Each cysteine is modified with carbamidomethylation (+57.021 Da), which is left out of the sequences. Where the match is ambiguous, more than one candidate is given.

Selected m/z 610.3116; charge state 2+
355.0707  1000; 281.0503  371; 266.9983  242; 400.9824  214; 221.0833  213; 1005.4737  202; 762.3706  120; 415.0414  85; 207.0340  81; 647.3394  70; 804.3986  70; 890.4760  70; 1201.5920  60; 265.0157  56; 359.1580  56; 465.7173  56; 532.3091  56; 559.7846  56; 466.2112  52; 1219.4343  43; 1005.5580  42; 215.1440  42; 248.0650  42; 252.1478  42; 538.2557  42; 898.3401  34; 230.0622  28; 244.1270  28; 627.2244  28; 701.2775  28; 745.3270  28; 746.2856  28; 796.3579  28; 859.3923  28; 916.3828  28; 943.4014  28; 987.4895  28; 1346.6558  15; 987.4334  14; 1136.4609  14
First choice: TLDKDDNGTIK, 99%
PTMs: none
Molecular formula: C50H86N14O21
Monoisotopic mass: 1218.6092 Da
Precursor error: -0.4 ppm
Cleavages seen: 6 of 10
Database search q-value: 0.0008
Protein: Calpain small subunit 1-like (capn4, A0A060WNL8)
Measured neutral mass: 1218.609 Da
Residues whose order the peaks leave open: D3-K4, N7-G8, T9-K11
Peak assignments:
- y5, 532.31
- y6, 647.34
- y7, 762.37
- y9, 1005.47
- y10(2+), 559.78
- b8, 859.39
- y7-17, 745.33
- y9-18, 987.49
- b9-17, 943.40

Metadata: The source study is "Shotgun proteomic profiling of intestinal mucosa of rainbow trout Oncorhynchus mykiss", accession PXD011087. The sample comes from Oncorhynchus mykiss. Sample details: material: posterior intestinal mucosa; treatment: mock exposure (sterile tryptic soya broth); time: 3 days post exposure; extract: FASP tryptic digest. Proteins were proteolysed with trypsin. Acquisition instrument: TripleTOF 5600.